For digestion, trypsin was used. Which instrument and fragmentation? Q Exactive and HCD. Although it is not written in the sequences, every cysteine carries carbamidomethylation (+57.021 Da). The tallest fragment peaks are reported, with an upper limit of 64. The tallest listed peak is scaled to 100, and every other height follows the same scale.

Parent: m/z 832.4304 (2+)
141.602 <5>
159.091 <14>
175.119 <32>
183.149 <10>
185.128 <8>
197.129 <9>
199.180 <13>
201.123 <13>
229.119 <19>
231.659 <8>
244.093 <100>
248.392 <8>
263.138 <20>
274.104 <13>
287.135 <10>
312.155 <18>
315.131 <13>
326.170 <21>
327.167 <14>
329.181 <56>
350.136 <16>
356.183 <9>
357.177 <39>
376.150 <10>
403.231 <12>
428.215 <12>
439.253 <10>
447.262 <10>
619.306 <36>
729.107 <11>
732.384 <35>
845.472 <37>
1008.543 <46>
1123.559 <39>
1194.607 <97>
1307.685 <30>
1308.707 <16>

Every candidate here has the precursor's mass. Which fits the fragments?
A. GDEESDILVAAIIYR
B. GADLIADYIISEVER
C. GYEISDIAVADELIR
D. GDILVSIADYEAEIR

B. Matches among the b and y ions: 1 for A, 11 for B, 2 for C and 1 for D.

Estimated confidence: 99%
Matched peaks: [(175.119, "y1"), (403.231, "y3"), (619.306, "y5"), (732.384, "y6"), (845.472, "y7"), (1008.543, "y8"), (1123.559, "y9"), (1194.607, "y10"), (1307.685, "y11"), (244.093, "b3"), (357.177, "b4"), (287.135, "y2-NH3"), (329.181, "a4"), (185.128, "internal IA"), (201.123, "internal IS"), (229.119, "internal DL"), (350.136, "internal ADY")]